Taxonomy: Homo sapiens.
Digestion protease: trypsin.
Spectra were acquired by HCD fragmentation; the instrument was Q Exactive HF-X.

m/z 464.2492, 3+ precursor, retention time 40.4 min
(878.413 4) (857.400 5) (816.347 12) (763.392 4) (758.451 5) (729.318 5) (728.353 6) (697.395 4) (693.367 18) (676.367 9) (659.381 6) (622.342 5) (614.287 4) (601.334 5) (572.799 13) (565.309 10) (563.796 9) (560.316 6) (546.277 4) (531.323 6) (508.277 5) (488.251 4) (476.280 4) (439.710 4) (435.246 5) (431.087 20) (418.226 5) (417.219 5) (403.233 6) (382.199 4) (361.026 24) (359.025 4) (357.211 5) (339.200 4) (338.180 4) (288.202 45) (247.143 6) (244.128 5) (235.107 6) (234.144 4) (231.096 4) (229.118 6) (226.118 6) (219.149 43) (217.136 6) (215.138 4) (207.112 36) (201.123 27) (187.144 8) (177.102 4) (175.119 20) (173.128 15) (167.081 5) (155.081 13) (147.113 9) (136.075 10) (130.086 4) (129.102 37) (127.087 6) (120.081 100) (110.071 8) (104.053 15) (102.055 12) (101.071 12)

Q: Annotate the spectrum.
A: 175.119 y1 +R | 288.202 y2 +L | 403.233 y3 +D | 531.323 y4 +K | 758.451 y6 +NL | 508.277 y8++ +EQ | 572.799 y9++ +E | 247.143 b2 +FV | 435.246 y7-NH3++ | 563.796 y9-H2O++ | 729.318 b6-H2O | 219.149 a2 | 101.071 imm. Q | 102.055 imm. E | 120.081 imm. F

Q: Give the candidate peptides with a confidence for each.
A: FVEEQNLKDLR 99%
Looks chimeric with: IDKLMIEMDGTENKSK/4 at m/z 463.74, with 147.113 y1 | 229.118 b2 | 234.144 y2 | 357.211 b3 | 476.280 y4 | 601.334 b5 | 763.392 y7